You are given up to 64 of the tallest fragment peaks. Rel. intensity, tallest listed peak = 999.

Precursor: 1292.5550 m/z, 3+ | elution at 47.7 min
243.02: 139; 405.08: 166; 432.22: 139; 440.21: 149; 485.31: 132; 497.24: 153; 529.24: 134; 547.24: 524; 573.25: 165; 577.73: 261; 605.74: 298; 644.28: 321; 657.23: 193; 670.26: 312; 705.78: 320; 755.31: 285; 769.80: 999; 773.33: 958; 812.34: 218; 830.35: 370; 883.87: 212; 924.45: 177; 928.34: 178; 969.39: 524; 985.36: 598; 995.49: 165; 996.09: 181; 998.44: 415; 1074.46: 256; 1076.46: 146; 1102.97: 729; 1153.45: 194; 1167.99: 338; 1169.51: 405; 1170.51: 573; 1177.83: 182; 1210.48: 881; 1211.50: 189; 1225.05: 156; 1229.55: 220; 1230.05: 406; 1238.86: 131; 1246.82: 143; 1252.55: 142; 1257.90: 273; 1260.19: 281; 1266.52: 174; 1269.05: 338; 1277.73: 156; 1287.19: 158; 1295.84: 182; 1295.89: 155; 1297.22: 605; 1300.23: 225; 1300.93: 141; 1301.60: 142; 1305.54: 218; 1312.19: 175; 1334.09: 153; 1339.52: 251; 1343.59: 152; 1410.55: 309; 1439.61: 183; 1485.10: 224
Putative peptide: VGDSVDAEGPAGDSVDAEGPLGDNIQAEGPAGDS(ph)VDAEGR
How sure: 0.90
Elemental formula: C153H240N45O71P
Calculated mass: 3874.6290 Da
Mass error: +3.6 ppm
Share of listed intensity explained: 57%
Protein match: Chloride intracellular channel protein 6 (CLIC6, Q96NY7)
Location: 186-225
Organism: Homo sapiens
Neutral mass: 3874.643 Da
Order not fixed by the main ion series: V1-D6, P10-A11, G12-D13, S14-E18, P20-L21, G22-I25, P30-A31, D33-V35, A37-R40
Annotation: y4 = 432.22, y5 = 547.24, y8 = 928.34, y9 = 985.36, y11 = 1153.45, y12 = 1210.48, y12^2 = 605.74, y13 = 1339.52, y13^2 = 670.26, y14 = 1410.55, y14^2 = 705.78, y15^2 = 769.80, y19^2 = 969.39, y21^2 = 1074.46, y22^2 = 1102.97, y29^2 = 1439.61, b6 = 573.25, b7 = 644.28, b8 = 773.33, b9 = 830.35, b11 = 998.44, b13 = 1170.51, y5-18 = 529.24, b5-18 = 440.21, b8-18 = 755.31, b9-18 = 812.34, PLGDN internal = 497.24

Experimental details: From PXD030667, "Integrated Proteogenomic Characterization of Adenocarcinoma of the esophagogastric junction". The specimen is from Homo sapiens. Cleaved with trypsin. Instrument used: autoflex.